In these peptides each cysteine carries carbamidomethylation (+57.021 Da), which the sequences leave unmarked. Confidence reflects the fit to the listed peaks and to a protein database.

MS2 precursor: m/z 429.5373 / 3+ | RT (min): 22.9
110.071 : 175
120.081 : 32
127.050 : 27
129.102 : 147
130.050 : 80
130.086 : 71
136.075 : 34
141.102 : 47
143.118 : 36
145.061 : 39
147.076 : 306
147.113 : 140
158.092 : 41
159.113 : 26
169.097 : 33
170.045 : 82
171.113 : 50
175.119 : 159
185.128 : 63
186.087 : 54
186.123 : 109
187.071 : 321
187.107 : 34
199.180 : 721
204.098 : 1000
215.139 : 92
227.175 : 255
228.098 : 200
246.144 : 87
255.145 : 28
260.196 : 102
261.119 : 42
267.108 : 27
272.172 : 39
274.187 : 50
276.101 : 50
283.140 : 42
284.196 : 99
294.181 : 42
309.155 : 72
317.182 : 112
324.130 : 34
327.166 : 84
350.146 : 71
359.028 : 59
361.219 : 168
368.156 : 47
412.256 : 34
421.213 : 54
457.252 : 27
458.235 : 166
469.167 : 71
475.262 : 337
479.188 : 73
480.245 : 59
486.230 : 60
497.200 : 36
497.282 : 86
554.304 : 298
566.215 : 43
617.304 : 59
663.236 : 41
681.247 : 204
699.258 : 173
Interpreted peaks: 175.119 -> y1 +R; 274.187 -> y2 +V; 361.219 -> y3 +S; 475.262 -> y4 +N; 368.156 -> b3 +ETH; 497.200 -> b4 +E; 699.258 -> b6 +SD; 158.092 -> y1-NH3; 457.252 -> y4-H2O; 458.235 -> y4-NH3; 350.146 -> b3-H2O; 479.188 -> b4-H2O; 566.215 -> b5-H2O; 681.247 -> b6-H2O; 469.167 -> int HESD; 110.071 -> imm(H)
Candidate: ETHESDINSVR
Reliability: 0.99
PTMs: none | Molecular formula: C51H83N17O22 | Mass error: +0.2 ppm | Intensity explained: 25% | Bonds covered: 7 of 10 | From protein: Guanine nucleotide-binding protein subunit beta-5 (GNB5, A0A3S5ZPL0) | Species: Bos taurus | Specificity: one end was not made by the enzyme | Order not fixed by the main ion series: E1-H3, S5-D6

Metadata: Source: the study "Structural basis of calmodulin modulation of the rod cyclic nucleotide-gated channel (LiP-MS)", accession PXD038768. Source organism: Bos taurus. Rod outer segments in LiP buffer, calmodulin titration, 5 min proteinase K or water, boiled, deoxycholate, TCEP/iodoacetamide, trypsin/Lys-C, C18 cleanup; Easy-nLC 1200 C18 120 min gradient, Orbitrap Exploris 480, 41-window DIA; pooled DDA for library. Sample details: material: rod outer segment membranes. Digest: trypsin. MS/MS on Orbitrap Exploris 480, fragmentation by HCD.